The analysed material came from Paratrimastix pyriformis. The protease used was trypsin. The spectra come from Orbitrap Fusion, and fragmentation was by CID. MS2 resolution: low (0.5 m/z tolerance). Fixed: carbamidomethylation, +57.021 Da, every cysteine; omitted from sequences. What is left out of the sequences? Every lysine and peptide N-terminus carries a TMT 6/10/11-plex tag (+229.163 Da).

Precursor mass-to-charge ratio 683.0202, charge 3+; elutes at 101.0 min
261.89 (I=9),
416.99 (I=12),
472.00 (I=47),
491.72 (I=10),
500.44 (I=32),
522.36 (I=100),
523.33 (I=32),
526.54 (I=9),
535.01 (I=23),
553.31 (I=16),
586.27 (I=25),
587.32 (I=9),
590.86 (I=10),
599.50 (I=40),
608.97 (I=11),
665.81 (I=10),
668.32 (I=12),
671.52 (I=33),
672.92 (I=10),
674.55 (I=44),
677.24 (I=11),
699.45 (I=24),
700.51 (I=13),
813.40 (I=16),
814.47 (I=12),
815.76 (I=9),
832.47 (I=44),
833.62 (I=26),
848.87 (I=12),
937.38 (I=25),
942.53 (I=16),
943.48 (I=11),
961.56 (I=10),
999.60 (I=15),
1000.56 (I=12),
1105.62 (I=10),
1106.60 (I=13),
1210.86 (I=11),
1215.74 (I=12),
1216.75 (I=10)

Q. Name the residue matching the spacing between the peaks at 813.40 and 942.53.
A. The two peaks differ by 129.13; this matches glutamate (E), residue mass 129.04.

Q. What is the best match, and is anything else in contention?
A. EINLNEGSEFYPIHR
Match confidence: 0.99

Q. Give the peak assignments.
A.
| m/z | ion |
|---|---|
| 522.36 | y4 |
| 472.00 | b6^2+ |
| 674.55 | y11^2+ |
| 832.47 | y6 |
| 599.50 | b9-H2O^2+ |
| 500.44 | b7^2+ |
| 523.33 | y4 iso1 |
| 833.62 | y6 iso1 |
| 586.27 | b3 |
| 937.38 | b14^2+ |
| 699.45 | b4 |
| 535.01 | b8-H2O^2+ |
| 942.53 | b6 |
| 813.40 | b5 |
| 553.31 | y9^2+ |
| 999.60 | b7 |
| 700.51 | b4 iso1 |
| 416.99 | y6^2+ |
| 668.32 | y5-NH3 |
| 1215.74 | b9 |
| 1000.56 | b7 iso1 |
| 943.48 | b6 iso1 |
| 677.24 | parent-H2O^3+ |
| 961.56 | y7 |
| 665.81 | y11-H2O^2+ |
| 672.92 | b10-H2O^2+ |
| 1216.75 | b9 iso1 |
| 1105.62 | y9 |
| 261.89 | y4^2+ |
| 587.32 | b3 iso1 |